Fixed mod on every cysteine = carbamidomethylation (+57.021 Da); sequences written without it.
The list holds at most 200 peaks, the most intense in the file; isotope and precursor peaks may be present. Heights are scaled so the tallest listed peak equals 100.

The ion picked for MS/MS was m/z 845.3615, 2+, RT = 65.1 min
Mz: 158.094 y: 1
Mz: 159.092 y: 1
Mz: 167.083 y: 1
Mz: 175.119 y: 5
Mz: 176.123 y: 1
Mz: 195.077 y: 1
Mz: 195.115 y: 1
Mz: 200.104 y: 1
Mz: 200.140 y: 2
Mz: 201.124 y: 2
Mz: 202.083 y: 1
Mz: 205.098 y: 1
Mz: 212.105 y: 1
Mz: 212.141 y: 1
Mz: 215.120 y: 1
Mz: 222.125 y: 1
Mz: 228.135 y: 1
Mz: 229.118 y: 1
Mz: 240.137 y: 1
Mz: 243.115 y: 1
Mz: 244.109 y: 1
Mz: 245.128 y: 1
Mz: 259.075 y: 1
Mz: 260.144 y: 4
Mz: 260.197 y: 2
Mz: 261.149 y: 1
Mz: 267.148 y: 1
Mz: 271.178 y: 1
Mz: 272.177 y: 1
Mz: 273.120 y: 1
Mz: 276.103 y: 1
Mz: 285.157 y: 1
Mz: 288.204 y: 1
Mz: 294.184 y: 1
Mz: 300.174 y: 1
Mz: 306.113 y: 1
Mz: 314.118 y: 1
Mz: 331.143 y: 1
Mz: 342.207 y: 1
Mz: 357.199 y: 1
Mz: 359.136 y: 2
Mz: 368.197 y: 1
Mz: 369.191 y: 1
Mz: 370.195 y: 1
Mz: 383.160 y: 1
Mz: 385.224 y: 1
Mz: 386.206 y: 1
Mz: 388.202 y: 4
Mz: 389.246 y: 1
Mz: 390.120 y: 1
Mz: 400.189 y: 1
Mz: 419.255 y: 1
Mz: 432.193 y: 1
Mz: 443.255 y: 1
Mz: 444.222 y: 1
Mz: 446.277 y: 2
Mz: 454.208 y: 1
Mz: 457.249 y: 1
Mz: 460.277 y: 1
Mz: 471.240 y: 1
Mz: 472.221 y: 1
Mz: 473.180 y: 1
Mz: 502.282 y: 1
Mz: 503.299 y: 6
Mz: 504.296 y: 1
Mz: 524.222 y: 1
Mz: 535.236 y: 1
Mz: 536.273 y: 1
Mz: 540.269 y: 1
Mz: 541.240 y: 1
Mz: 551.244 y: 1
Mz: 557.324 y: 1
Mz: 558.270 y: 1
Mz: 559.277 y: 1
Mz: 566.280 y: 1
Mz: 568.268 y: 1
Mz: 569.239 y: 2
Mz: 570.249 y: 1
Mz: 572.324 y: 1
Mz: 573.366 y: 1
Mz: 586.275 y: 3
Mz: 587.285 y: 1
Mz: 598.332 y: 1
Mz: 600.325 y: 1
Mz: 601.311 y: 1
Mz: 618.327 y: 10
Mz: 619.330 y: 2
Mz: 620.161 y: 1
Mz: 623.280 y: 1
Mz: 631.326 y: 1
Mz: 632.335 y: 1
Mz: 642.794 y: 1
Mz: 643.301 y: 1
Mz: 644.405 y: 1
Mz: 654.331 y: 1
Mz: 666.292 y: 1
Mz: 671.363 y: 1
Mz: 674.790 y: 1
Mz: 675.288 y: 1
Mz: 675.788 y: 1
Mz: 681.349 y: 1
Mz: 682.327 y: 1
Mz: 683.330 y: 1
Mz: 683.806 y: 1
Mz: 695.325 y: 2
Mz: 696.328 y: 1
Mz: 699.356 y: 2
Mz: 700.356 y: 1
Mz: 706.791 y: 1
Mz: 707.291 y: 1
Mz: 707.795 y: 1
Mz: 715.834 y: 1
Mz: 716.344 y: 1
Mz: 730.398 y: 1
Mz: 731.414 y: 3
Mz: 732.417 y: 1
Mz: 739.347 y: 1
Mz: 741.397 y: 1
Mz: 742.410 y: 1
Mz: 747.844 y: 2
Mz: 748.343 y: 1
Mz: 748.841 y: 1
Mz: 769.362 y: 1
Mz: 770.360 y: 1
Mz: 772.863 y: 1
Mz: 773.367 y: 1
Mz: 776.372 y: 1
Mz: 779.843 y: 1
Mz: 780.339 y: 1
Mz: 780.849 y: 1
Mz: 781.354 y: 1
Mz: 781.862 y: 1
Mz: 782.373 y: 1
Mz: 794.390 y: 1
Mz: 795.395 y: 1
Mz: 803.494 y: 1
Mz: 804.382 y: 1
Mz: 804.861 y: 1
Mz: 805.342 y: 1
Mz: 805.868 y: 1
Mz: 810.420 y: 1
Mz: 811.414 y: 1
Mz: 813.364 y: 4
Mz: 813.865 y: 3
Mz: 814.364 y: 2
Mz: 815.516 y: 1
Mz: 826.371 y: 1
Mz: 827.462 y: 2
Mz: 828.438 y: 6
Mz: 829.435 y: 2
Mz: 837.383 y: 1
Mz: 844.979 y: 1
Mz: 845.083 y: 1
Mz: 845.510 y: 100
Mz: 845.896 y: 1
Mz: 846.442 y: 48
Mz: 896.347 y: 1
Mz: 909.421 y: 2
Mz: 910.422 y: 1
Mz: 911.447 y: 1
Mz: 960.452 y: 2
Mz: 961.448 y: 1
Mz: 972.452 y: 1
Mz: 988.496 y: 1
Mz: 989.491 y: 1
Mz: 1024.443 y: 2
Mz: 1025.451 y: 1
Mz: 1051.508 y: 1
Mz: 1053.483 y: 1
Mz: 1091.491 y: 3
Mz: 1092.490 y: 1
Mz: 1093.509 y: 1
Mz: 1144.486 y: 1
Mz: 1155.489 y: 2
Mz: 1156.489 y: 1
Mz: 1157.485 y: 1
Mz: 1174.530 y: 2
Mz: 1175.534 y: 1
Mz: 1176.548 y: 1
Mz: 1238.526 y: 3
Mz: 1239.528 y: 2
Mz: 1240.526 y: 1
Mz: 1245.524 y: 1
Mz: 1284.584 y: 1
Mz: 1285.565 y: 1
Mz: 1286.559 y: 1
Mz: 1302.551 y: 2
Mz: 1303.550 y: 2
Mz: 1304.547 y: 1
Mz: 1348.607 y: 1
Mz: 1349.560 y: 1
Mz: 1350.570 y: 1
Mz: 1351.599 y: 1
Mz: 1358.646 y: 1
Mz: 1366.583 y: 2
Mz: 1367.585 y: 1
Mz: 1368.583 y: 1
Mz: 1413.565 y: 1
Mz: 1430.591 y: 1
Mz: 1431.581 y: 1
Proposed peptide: MKQM[Oxidation]MDDVEMM[Oxidation]IR
How sure: 55%
Next best: MKQM[Oxidation]MDDVEM[Oxidation]MIR, 45%
Annotated peaks for the leading candidate: 175.119 is y_1; 288.204 is y_2; 566.280 is y_4; 695.325 is y_5; 794.390 is y_6; 909.421 is y_7; 1024.443 is y_8; 1155.489 is y_9; 1430.591 is y_11; 779.843 is y_12^2; 260.144 is b_2; 388.202 is b_3; 535.236 is b_4; 158.094 is y_1-NH3; 271.178 is y_2-NH3; 502.282 is y_4-CH4SO; 631.326 is y_5-CH4SO; 730.398 is y_6-CH4SO; 960.452 is y_8-CH4SO; 1091.491 is y_9-CH4SO; 569.239 is y_9-H2O^2; 1238.526 is y_10-CH4SO; 1366.583 is y_11-CH4SO; 1413.565 is y_11-NH3; 706.791 is y_11-H2O^2; 747.844 is y_12-CH4SO^2; 243.115 is b_2-NH3; 370.195 is b_3-H2O; 471.240 is b_4-CH4SO; 813.364 is p-CH4SO^2; 176.123 is y_1 iso1; 261.149 is b_2 iso1; 632.335 is y_5-CH4SO iso1; 696.328 is y_5 iso1; 707.291 is y_11-H2O^2 iso1; 707.795 is y_11-H2O^2 iso2; 748.343 is y_12-CH4SO^2 iso1; 748.841 is y_12-CH4SO^2 iso2; 780.339 is y_12^2 iso1; 795.395 is y_6 iso1; 813.865 is p-CH4SO^2 iso1; 814.364 is p-CH4SO^2 iso2; 910.422 is y_7 iso1; 961.448 is y_8-CH4SO iso1; 1025.451 is y_8 iso1; 1092.490 is y_9-CH4SO iso1; 1156.489 is y_9 iso1; 1157.485 is y_9 iso2; 1239.528 is y_10-CH4SO iso1; 1240.526 is y_10-CH4SO iso2; 1367.585 is y_11-CH4SO iso1; 1368.583 is y_11-CH4SO iso2

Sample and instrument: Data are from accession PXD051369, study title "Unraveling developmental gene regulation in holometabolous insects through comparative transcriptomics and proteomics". The sample comes from Bombyx mori. Recorded for this sample: material: whole animal; time: pupa, day 3 post-pupation; stage: pupa. Digestion of the proteins employed trypsin. Data were collected with HCD fragmentation on Orbitrap Exploris 480.